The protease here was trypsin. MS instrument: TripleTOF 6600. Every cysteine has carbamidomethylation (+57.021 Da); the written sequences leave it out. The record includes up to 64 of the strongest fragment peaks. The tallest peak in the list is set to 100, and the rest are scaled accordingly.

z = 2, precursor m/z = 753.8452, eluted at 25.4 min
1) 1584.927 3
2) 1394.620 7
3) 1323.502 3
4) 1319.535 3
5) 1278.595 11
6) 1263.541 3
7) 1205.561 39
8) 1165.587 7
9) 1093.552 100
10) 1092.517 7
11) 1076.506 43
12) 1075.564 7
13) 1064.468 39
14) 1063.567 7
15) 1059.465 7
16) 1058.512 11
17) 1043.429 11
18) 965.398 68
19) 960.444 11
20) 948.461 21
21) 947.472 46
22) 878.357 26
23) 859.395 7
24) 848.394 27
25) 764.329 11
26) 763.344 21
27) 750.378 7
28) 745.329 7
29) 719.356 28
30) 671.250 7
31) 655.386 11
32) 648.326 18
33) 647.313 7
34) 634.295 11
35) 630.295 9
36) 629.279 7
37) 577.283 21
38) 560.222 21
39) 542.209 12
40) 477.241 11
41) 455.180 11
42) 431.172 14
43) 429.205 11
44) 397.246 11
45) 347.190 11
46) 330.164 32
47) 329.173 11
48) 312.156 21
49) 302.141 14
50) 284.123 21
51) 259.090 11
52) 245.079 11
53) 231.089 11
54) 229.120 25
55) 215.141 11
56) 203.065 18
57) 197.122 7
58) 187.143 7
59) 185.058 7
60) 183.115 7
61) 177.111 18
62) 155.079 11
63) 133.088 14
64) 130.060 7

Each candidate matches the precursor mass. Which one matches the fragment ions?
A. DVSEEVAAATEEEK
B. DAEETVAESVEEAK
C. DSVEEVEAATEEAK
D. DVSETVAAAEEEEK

The answer is C. b and y ions that find a matching peak: 7 for A, 1 for B, 12 for C and 4 for D.

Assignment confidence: 99%
Matched peaks: 185.058 [b2-H2O], 203.065 [b2], 284.123 [b3-H2O], 302.141 [b3], 330.164 [y3-NH3], 347.190 [y3], 431.172 [b4], 542.209 [b5-H2O], 560.222 [b5], 577.283 [y5], 648.326 [y6], 719.356 [y7], 745.329 [p-NH3++], 848.394 [y8], 947.472 [y9], 1058.512 [y10-H2O], 1059.465 [y10-NH3], 1076.506 [y10], 1205.561 [y11]